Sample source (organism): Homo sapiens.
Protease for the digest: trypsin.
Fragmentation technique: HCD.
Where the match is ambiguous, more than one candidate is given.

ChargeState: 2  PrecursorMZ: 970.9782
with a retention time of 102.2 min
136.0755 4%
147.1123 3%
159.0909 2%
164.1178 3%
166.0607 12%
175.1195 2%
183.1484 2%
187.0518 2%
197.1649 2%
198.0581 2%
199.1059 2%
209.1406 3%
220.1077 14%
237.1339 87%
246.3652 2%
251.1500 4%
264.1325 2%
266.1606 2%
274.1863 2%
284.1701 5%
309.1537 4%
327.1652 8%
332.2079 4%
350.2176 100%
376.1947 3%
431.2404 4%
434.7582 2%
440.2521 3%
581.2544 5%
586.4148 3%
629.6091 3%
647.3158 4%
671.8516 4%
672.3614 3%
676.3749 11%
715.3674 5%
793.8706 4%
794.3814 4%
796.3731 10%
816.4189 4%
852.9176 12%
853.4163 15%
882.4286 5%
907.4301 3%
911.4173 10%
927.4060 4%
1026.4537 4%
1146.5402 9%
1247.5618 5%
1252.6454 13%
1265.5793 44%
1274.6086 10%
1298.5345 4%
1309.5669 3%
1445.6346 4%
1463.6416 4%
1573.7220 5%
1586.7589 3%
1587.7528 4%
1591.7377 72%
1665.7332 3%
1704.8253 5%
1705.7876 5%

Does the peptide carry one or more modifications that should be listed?
No, none.

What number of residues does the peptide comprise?
Its length is 17 residues.

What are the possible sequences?
VHLPTQPAADTYSEFHK [almost certain, 99%]

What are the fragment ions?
{"136.0755": "imm(Y)", "147.1123": "y1", "199.1059": "int PT", "209.1406": "a2", "237.1339": "b2", "251.1500": "int HL", "266.1606": "y2-H2O", "284.1701": "y2", "309.1537": "int PTQ-H2O", "327.1652": "int PTQ", "332.2079": "b3-H2O", "350.2176": "b3", "431.2404": "y3", "440.2521": "int LPTQ", "647.3158": "y5", "676.3749": "b6", "796.3731": "y14^2+", "852.9176": "y15^2+", "853.4163": "y15^2+ 13C", "911.4173": "y7", "1026.4537": "y8", "1247.5618": "y11-H2O", "1265.5793": "y11", "1573.7220": "y14-H2O", "1591.7377": "y14", "1704.8253": "y15"}

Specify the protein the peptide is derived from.
BCL-6 corepressor (BCOR, Q6W2J9), residues 343 to 359.